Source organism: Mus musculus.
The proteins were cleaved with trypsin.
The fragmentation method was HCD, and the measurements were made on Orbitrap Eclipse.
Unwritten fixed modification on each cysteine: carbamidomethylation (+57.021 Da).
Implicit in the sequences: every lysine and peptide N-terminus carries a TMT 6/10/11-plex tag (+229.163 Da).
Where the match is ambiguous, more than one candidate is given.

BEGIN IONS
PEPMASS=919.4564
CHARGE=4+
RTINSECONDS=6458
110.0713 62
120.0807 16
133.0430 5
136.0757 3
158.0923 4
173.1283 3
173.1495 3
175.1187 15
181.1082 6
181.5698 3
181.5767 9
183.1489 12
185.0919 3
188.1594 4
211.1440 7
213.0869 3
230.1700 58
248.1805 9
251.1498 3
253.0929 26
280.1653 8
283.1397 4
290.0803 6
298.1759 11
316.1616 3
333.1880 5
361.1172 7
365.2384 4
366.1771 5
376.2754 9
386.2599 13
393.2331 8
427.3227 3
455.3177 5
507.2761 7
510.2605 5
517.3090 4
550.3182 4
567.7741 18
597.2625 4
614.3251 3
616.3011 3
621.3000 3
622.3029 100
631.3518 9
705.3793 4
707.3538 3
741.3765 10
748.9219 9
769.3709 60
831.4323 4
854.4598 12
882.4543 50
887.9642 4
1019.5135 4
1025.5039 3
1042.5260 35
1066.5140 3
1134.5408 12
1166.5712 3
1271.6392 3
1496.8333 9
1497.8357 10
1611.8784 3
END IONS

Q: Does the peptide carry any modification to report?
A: No, there is none to report.

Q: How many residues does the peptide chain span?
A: The peptide is 28 residues long.

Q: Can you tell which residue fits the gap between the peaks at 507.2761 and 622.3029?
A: The peaks are 115.0268 apart, matching aspartate (D) with residue mass 115.0269.

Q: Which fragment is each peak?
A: 622.30 (b3); 110.07 (immonium H); 769.37 (b4); 230.17 (intact tag); 882.45 (b5); 1042.53 (y10); 253.09 (HD internal); 567.77 (b7^2); 120.08 (immonium F); 175.12 (y1); 183.15 (PL-CO internal); 854.46 (a5); 1134.54 (b7); 298.18 (PLS internal); 741.38 (a4); 1497.84 (y12 13C); 1496.83 (y12); 748.92 (y12^2); 631.35 (y6); 280.17 (PLS-H2O internal); 393.23 (b1); 507.28 (b2); 361.12 (CEA internal); 211.14 (PL internal); 290.08 (CE internal); 455.32 (PK internal); 510.26 (b6^2); 333.19 (y3); 133.04 (immonium C(cam)); 366.18 (LHD internal); 158.09 (y1-NH3); 597.26 (PNAENA internal); 283.14 (PNA internal); 365.24 (a1); 831.43 (y8); 1019.51 (b6); 517.31 (y5); 316.16 (y3-NH3); 251.15 (LH internal); 1025.50 (y10-NH3); 185.09 (DP-CO internal); 427.32 (PK-CO internal); 136.08 (immonium Y); 707.35 (b10-H2O^2); 213.09 (DP internal); 614.33 (y6-NH3); 616.30 (b8^2)

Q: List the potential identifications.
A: YNDFLHDPLSLCEACNPKPNAENAISAR 99%

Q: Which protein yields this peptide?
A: Putative phospholipase B-like 2 (Plbd2, Q3TCN2), residues 486 to 513.